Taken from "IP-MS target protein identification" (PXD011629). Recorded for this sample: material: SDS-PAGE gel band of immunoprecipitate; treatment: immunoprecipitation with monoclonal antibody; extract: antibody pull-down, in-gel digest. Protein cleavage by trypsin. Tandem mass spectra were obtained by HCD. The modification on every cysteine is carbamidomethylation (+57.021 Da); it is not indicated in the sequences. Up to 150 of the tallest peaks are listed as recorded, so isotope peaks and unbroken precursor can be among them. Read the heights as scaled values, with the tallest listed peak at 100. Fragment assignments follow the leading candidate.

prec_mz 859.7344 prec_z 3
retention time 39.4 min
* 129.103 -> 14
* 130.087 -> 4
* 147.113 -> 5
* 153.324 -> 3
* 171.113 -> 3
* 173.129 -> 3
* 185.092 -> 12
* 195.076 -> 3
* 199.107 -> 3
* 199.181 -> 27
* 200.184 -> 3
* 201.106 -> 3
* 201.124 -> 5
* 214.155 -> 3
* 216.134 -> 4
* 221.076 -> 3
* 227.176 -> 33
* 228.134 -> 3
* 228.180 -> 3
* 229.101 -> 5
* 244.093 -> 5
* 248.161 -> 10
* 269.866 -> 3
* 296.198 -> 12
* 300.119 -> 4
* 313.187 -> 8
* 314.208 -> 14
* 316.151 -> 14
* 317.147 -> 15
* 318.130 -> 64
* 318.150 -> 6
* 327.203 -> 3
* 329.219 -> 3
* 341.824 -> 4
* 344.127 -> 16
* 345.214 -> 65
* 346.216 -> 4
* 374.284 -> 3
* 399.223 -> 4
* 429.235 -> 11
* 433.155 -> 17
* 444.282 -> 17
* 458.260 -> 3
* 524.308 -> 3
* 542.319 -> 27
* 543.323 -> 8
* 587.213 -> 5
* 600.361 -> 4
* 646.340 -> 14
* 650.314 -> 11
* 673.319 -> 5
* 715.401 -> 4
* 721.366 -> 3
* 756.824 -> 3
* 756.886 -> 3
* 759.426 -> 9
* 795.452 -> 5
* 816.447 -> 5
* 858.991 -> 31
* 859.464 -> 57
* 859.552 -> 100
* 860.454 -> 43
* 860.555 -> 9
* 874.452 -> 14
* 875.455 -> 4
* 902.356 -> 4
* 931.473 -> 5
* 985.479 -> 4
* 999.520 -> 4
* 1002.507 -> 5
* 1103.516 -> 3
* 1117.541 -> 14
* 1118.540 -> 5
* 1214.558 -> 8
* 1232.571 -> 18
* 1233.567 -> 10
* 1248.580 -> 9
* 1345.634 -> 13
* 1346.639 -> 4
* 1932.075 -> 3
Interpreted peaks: 129.103 -> y1-H2O+; 130.087 -> y1-NH3+; 147.113 -> y1+; 199.107 -> b2-NH3+; 216.134 -> b2+; 248.161 -> y2+; 316.151 -> internal DLS; 327.203 -> y3-H2O+; 329.219 -> b3+; 344.127 -> internal PMD; 345.214 -> y3+; 346.216 -> y3+ 13C; 444.282 -> y4+; 458.260 -> b4+; 587.213 -> internal PMDQD; 646.340 -> y6+; 673.319 -> y12++; 715.401 -> b7+; 759.426 -> y7+; 816.447 -> b8+; 874.452 -> y8+; 875.455 -> y8+ 13C; 931.473 -> b9+; 985.479 -> y9-NH3+; 1002.507 -> y9+; 1103.516 -> b11+; 1117.541 -> y10+; 1118.540 -> y10+ 13C; 1214.558 -> b12-H2O+; 1232.571 -> b12+; 1233.567 -> b12+ 13C; 1248.580 -> y11+; 1345.634 -> y12+; 1346.639 -> y12+ 13C
Peptide: SKLESGLTN(+0.98)GDEPMDQDLSDVPTK - 99%
Modified residues: deamidation on N9
Explained intensity: 35%
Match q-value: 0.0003
Protein: Cleavage and polyadenylation specificity factor subunit 2 (CPSF2, Q9P2I0)
Location: 498-521
Neutral mass: 2576.181 Da